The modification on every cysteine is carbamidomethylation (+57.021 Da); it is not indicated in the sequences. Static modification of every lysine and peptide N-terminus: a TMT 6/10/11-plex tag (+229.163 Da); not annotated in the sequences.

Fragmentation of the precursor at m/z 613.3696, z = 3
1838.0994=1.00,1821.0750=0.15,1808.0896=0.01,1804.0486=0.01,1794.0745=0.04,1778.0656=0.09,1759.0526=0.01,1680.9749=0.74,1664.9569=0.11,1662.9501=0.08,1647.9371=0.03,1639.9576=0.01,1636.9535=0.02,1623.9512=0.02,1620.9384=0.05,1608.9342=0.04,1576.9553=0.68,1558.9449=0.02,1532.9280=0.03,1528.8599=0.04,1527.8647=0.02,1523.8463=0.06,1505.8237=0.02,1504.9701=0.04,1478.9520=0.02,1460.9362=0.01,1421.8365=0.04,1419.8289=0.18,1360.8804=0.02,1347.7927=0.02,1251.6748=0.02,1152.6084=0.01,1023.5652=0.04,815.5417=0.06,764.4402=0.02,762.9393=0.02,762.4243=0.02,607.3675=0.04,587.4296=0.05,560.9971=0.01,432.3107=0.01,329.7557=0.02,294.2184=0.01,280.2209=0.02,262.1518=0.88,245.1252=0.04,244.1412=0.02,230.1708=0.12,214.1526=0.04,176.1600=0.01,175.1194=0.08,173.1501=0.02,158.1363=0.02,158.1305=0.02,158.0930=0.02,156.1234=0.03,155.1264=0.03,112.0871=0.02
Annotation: 175.1194 -> y1 +R | 262.1518 -> y2 +S | 1023.5652 -> y7 | 1152.6084 -> y8 +E | 1251.6748 -> y9 +V | 587.4296 -> b1 +K | 294.2184 -> b1 2+ | 815.5417 -> b3 +VE | 1360.8804 -> b6 +STK | 1576.9553 -> b8 +TD | 158.0930 -> y1-NH3 | 244.1412 -> y2-H2O | 245.1252 -> y2-NH3 | 1558.9449 -> b8-H2O | 607.3675 -> p-H2O 3+ | 1838.0994 -> p | 112.0871 -> imm R-NH3 | 230.1708 -> tag ion
First choice: KVESTKTDSR [0.99]
Elemental formula: C70[13C]12H143N18[15N]3O25
Precursor mass error: -0.4 ppm
Explained intensity: 59%
Bond coverage: 6 of 9
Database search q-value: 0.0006
Protein: Peptidyl-prolyl cis-trans isomerase B (PPIB, P23284)
Organism: Homo sapiens
Order not shown by the fragments: S4-K6, T7-D8

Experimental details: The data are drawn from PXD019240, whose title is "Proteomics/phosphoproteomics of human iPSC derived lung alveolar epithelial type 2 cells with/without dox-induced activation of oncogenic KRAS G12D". Species: Homo sapiens. Experimental condition: strain: iPSC line with NKX2-1 GFP and SFTPC tdTomato reporters; material: iPSC-derived alveolar epithelial type 2 cells; genotype: doxycycline-inducible KRAS G12D in AAVS1; extract: whole proteome; tmt mix: doxycycline vs vehicle. The enzyme used for digestion was trypsin. The spectra were recorded on Q Exactive HF-X. These are deconvoluted peaks, so an ion of higher charge, the precursor included, can appear at its 1+ m/z.